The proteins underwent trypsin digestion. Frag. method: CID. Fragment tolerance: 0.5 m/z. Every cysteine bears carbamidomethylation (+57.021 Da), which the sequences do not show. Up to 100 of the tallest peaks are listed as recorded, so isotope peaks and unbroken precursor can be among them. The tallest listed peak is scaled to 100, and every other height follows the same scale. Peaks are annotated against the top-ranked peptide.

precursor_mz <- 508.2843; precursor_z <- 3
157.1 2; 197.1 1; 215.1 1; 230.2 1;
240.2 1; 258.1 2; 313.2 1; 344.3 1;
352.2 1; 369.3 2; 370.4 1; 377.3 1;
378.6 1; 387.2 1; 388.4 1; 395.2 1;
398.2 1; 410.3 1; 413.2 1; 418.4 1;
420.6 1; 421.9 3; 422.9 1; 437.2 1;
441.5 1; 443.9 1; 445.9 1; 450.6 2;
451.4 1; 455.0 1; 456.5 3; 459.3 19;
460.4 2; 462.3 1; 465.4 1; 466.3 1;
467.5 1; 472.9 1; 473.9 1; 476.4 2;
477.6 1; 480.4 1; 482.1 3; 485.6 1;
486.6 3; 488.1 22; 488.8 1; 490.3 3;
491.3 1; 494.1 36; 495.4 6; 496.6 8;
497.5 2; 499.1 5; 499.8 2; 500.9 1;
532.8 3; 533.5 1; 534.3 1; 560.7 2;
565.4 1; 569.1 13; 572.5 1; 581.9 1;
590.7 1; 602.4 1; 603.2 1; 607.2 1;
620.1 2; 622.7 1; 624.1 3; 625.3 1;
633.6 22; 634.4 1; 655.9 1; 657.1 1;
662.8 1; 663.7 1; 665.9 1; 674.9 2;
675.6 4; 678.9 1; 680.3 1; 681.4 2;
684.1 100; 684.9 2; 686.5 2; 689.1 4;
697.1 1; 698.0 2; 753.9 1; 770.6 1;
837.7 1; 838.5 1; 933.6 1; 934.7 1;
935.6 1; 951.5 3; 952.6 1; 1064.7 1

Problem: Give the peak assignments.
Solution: y11(2+) = 684.1; y10(2+) = 633.6; y4 = 459.3; y9(2+) = 569.1; y8(2+) = 495.4; b11(2+) = 689.1; y7(2+) = 421.9; b7 = 951.5; y8-H2O(2+) = 486.6; y11(3+) = 456.5; b8(2+) = 532.8; y6 = 686.5; y4 13C = 460.4; b7 13C = 952.6

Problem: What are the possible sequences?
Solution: [Carbamyl]-ITEFFRNLPSKK [probable]